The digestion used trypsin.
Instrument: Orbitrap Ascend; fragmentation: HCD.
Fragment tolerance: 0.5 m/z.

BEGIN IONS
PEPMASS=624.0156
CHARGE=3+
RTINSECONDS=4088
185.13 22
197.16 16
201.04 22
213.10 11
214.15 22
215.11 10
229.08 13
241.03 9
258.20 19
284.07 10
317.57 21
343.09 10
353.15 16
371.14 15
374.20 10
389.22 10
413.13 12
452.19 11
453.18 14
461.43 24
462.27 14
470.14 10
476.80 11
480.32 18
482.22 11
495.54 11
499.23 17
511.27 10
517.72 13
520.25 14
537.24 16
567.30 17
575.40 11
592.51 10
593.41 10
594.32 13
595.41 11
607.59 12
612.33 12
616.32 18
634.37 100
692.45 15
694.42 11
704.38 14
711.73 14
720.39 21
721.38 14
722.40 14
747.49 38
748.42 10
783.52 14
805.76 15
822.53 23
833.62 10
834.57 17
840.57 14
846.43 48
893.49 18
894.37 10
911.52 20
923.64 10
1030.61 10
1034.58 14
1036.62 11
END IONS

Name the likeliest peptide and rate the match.
1. QIQELVEAIVLPMNHK[+8.0142]: high

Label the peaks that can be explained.
214.15 -> a2; 353.15 -> b3-NH3; 389.22 -> y3-NH3; 480.32 -> y8++; 482.22 -> b4-NH3; 499.23 -> b4; 520.25 -> y4-NH3; 537.24 -> y4; 594.32 -> b5-H2O; 612.33 -> b5; 616.32 -> y5-H2O; 634.37 -> y5; 694.42 -> b6-NH3; 747.49 -> y6; 748.42 -> y6 isotope; 846.43 -> y7; 893.49 -> b8-H2O; 894.37 -> b8-H2O isotope; 911.52 -> b8; 1030.61 -> y9

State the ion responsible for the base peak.
The peak at m/z 634.37 is the ion y5, which here means the last 5 residues (PMNHK), charge 1+.

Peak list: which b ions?
b4, b5 and b8.